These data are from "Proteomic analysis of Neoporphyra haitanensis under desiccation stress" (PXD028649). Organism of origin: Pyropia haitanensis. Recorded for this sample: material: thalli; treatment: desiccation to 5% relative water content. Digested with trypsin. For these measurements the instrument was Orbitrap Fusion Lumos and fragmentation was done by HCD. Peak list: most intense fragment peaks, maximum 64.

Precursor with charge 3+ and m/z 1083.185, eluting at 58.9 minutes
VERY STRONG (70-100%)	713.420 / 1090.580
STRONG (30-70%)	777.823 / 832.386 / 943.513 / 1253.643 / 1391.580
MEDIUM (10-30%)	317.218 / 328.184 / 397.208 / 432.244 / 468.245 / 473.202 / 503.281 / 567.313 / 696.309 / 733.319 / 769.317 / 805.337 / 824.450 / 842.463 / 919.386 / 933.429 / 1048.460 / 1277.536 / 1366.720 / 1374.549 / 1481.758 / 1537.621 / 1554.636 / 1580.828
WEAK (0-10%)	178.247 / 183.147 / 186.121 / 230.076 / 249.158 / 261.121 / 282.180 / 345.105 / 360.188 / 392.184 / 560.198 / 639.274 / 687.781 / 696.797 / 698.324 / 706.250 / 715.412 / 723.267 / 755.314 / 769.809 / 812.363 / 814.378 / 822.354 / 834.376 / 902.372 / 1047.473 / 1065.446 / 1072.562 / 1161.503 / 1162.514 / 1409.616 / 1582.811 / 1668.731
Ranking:
* DDGGKPYVTDNDNYIVDLYFTEPIADAVK: 0.99
Formula: C146H215N33O51
Monoisotopic mass: 3246.5245 Da
Protein: Uncharacterized protein (I4F81_008456, A0ACC3C727)
Residues: 169-197
Observed mass: 3246.533 Da
Order taken from the database: D1-G4, P6-Y7, P23-I24, A27-K29
Annotated peaks: [(230.076, "int(DN)"), (261.121, "int(PY)"), (282.180, "int(PIA)"), (317.218, "y3"), (345.105, "b4"), (392.184, "int(DLY)"), (397.208, "int(PIAD)"), (432.244, "y4"), (468.245, "int(PIADA)"), (473.202, "b5"), (503.281, "y5"), (567.313, "int(PIADAV)"), (639.274, "b12++"), (687.781, "b13-NH3++"), (713.420, "y7"), (733.319, "b7"), (769.317, "b14-NH3++"), (777.823, "b14++"), (814.378, "b8-H2O"), (824.450, "y8-H2O"), (832.386, "b8"), (834.376, "b15++"), (842.463, "y8"), (933.429, "b9"), (943.513, "y9"), (1048.460, "b10"), (1072.562, "y10-H2O"), (1090.580, "y10"), (1162.514, "b11"), (1253.643, "y11"), (1277.536, "b12"), (1366.720, "y12"), (1374.549, "b13-NH3"), (1391.580, "b13"), (1481.758, "y13"), (1537.621, "b14-NH3"), (1554.636, "b14"), (1580.828, "y14")]